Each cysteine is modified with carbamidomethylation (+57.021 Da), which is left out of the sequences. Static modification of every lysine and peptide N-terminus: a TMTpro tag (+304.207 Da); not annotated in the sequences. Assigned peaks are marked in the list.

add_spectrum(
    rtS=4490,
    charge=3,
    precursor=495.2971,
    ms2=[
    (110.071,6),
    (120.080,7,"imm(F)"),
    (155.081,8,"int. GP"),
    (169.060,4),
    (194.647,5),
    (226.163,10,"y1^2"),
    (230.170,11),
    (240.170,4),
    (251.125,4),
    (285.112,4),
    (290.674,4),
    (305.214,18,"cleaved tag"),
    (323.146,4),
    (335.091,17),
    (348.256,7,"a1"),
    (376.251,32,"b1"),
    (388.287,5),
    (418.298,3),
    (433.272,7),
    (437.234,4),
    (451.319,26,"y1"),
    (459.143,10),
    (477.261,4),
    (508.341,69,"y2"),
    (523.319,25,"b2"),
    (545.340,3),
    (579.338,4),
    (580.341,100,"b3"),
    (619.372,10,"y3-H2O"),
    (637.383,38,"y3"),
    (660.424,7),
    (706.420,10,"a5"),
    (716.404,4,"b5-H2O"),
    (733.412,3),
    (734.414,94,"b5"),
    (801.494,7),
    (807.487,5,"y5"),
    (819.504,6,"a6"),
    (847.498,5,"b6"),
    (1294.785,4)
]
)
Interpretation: AFGPGIEGK
Confidence: firm
Alternatives: none
Elemental formula: C56[13C]14H112N12[15N]4O18; Precursor mass error: +0.2 ppm; Matched intensity: 79%; From protein: Filamin-B (Flnb, Q80X90); Species: Mus musculus; Residues the ladder does not order: none

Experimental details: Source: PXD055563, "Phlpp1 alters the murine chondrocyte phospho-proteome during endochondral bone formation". Sample from Mus musculus. The sample: material: chondrocytes; extract: phosphopeptide enriched (Fe-NTA); fraction: 11. Digestion was done with trypsin. Instrument | Orbitrap Fusion Lumos.